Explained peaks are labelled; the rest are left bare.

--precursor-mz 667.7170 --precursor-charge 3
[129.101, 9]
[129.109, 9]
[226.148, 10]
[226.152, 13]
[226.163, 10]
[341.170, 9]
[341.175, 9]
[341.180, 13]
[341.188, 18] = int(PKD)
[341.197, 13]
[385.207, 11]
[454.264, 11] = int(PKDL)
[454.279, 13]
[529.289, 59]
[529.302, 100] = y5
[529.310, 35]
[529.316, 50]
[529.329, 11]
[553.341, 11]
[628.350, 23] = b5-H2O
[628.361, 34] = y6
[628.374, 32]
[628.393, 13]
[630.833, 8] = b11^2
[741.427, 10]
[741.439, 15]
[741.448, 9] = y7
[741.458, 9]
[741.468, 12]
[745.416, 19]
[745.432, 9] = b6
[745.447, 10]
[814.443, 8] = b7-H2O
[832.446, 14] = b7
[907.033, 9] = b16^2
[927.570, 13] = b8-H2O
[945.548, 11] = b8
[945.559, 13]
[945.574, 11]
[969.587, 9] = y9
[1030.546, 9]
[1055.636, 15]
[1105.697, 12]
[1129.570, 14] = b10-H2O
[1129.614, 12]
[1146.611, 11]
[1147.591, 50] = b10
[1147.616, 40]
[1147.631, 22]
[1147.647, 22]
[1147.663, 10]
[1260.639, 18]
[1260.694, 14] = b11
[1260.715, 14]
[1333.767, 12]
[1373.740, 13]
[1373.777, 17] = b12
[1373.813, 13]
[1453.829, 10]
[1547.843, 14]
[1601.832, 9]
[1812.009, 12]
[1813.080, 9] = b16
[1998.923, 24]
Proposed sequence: IEQKFVSISDLLVPKDLG
Estimated confidence: secure
Mods: none
Monoisotopic mass: 2000.1194 Da
Precursor mass error: +4.9 ppm
Matched intensity: 35%
Organism: Homo sapiens

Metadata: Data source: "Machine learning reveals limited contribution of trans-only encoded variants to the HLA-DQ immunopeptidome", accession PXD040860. This sample is of Homo sapiens origin. The experiment did not involve protease digestion of the sample. These spectra were measured on TripleTOF 5600.